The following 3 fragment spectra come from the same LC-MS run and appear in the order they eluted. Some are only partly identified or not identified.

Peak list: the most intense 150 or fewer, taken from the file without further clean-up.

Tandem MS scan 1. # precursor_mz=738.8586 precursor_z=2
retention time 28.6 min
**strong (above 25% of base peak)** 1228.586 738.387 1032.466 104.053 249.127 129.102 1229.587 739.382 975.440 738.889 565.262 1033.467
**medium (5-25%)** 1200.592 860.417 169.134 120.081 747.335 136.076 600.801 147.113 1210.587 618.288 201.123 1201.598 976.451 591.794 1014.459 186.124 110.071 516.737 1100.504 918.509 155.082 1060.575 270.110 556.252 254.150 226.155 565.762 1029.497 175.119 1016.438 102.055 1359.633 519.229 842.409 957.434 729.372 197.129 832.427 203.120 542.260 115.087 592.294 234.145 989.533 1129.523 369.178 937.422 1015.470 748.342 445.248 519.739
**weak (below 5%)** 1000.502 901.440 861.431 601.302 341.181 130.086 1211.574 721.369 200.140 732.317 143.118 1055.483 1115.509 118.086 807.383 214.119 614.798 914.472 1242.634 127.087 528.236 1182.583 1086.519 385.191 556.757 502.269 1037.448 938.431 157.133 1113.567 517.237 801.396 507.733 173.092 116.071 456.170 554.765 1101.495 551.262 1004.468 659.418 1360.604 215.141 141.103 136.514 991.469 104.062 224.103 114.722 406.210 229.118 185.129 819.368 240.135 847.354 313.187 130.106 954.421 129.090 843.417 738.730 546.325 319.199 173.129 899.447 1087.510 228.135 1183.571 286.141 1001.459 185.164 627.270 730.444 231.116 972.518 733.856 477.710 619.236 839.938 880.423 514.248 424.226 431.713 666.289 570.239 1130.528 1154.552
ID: unidentified
Precursor neutral mass: 1475.703 Da

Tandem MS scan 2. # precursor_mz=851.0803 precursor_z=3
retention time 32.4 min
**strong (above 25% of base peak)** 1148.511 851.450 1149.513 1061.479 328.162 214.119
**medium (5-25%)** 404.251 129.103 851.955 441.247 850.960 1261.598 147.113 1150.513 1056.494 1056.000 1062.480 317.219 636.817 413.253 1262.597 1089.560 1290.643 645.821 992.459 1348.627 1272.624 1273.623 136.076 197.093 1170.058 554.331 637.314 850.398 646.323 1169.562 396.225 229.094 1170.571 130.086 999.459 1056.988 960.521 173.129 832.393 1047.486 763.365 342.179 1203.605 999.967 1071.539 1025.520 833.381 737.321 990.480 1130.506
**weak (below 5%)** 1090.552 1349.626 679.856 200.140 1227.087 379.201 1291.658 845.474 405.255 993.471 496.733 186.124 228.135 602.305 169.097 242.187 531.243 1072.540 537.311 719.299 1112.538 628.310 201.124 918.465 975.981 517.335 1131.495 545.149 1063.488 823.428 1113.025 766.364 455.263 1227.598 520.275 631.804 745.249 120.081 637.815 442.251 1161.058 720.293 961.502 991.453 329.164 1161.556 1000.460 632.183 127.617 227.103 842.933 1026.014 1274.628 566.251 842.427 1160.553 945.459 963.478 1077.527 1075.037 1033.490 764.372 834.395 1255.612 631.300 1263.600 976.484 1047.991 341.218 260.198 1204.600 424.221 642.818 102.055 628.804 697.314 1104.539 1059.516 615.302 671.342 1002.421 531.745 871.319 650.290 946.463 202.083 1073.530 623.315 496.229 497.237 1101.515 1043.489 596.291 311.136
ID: not identified
Precursor neutral mass: 2550.219 Da

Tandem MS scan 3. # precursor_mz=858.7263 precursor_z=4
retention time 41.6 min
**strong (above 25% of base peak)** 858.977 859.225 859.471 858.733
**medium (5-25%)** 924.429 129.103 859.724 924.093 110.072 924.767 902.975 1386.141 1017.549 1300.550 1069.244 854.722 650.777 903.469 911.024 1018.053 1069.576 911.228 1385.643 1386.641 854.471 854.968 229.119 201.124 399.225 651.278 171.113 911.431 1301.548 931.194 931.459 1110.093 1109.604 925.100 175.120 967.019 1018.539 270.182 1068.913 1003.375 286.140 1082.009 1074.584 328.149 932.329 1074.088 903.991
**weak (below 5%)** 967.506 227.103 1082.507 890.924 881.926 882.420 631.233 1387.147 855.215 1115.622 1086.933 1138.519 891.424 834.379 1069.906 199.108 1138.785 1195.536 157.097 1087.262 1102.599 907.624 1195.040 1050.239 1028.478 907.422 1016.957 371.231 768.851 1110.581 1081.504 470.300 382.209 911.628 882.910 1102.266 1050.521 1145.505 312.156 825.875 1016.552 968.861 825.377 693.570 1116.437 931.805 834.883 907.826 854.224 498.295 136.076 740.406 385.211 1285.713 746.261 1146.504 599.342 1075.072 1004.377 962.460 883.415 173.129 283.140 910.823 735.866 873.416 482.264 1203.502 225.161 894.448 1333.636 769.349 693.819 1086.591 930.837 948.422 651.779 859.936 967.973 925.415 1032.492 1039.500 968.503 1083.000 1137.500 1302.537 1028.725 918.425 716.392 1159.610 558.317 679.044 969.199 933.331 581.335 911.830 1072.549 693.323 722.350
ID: no peptide assigned
Precursor neutral mass: 3430.876 Da

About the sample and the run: Species in the dataset: Nitratidesulfovibrio vulgaris str. Hildenborough and Methanococcus maripaludis S2. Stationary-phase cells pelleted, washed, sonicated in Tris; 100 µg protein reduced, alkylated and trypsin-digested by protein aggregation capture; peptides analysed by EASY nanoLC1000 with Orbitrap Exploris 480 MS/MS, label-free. The sample: treatment: monoculture; material: whole cells; medium: CCMA medium, anaerobic, 37 °C; time: stationary phase. Enzymatic digestion was performed using trypsin. Instrument: Orbitrap Exploris 480 (fragmentation by HCD).